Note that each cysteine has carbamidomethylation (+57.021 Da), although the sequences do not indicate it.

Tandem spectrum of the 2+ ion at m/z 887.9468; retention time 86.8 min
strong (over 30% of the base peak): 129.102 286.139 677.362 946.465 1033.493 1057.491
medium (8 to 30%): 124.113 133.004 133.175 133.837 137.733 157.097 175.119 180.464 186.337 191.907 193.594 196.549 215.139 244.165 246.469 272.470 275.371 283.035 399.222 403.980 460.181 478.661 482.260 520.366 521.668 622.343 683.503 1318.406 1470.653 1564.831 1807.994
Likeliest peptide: GVEIETISPGDGQTFPK
Certainty: very likely, 90%
Molecular formula: C78H123N19O28 | Calculated monoisotopic mass: 1773.8785 Da | Cleavages seen: 7 of 16 | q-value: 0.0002 | Taxon: Sparus aurata
Peak identities: y2 +PK (244.165), y6 (677.362), y9 +PGD (946.465), y10 +S (1033.493), b2 +GV (157.097), b3 +E (286.139), b4 +I (399.222), a2 (129.102), internal TI (215.139)

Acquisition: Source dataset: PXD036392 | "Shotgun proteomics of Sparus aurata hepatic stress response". The specimen is from Sparus aurata. The peptides come from proteins digested with trypsin. Data acquired on Q Exactive.